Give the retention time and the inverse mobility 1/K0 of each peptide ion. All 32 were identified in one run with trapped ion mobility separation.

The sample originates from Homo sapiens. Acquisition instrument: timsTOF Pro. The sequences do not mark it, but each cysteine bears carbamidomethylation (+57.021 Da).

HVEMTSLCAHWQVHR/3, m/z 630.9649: 39.4 min, 1/K0 0.923
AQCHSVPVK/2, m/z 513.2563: 4.5 min, 1/K0 0.857
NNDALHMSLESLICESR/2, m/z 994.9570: 74.9 min, 1/K0 1.161
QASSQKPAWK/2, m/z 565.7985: 8.6 min, 1/K0 0.872
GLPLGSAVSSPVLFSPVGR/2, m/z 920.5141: 85.7 min, 1/K0 1.119
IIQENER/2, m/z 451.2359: 13.7 min, 1/K0 0.812
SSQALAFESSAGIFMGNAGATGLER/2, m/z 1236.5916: 82.2 min, 1/K0 1.320
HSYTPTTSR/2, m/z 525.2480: 7.8 min, 1/K0 0.847
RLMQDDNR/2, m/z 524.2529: 3.3 min, 1/K0 0.832
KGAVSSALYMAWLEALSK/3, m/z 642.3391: 91.9 min, 1/K0 0.842
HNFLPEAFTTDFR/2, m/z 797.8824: 69.3 min, 1/K0 1.062
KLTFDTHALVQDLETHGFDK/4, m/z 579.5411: 72.7 min, 1/K0 0.901
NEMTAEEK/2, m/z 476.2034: 7.7 min, 1/K0 0.793
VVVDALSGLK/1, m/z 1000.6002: 54.1 min, 1/K0 1.214
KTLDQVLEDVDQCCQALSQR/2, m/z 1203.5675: 70.9 min, 1/K0 1.257
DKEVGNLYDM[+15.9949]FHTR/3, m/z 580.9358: 43.5 min, 1/K0 0.870
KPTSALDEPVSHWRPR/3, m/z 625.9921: 34.9 min, 1/K0 0.887
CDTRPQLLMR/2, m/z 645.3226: 35.1 min, 1/K0 0.963
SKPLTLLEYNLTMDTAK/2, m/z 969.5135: 69.9 min, 1/K0 1.189
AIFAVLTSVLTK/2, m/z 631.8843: 94.1 min, 1/K0 0.970
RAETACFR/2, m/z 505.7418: 11.0 min, 1/K0 0.840
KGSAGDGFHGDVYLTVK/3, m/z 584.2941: 40.4 min, 1/K0 0.873
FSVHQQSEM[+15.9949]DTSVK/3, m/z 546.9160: 25.1 min, 1/K0 0.816
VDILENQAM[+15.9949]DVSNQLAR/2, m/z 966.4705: 63.2 min, 1/K0 1.159
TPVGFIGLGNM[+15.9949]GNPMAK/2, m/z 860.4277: 65.9 min, 1/K0 1.110
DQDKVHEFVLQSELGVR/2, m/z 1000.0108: 58.4 min, 1/K0 1.179
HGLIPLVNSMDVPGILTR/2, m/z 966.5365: 88.6 min, 1/K0 1.146
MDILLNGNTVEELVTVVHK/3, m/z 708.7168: 92.1 min, 1/K0 0.950
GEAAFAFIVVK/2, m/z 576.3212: 73.4 min, 1/K0 0.945
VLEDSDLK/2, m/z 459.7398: 28.9 min, 1/K0 0.815
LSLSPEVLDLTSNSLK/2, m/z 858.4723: 83.1 min, 1/K0 1.127
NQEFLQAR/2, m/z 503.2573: 30.3 min, 1/K0 0.864